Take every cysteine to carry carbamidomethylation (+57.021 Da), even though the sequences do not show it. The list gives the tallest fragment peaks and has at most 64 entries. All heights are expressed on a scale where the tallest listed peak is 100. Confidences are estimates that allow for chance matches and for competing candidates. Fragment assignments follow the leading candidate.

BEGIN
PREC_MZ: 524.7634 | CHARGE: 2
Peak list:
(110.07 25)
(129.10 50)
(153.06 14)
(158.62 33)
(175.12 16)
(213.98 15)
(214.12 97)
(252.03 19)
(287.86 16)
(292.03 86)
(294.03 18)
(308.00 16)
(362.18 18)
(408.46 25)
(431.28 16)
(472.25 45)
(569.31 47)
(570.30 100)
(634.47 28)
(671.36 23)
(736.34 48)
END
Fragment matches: 175.12 (y(1)+) | 214.12 (b(2)+) | 736.34 (y(6)+)
Sequence: VNVAM[Oxidation]NQTR, 0.90
Elemental formula: C41H73N15O15S | Monoisotopic mass: 1047.5131 Da | Explained intensity: 21% | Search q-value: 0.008 | Protein's organism: Escherichia coli | Neutral mass: 1047.512 Da

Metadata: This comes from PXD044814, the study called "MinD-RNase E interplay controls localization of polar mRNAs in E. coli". This one is from Escherichia coli. The study asks which proteins localize E. coli mRNAs to the cell poles. Polar transcripts tagged with MS2 binding sites, or an untagged binding-site control, were expressed in a minicell-producing strain. Proteins bound to MS2-GFP were pulled down from purified minicells with anti-GFP and identified by LC-MS/MS. Digest: trypsin. The instrument in this experiment was Q Exactive Plus. The peak lists were processed by MaxQuant, which moves fragments of known charge to their 1+ m/z.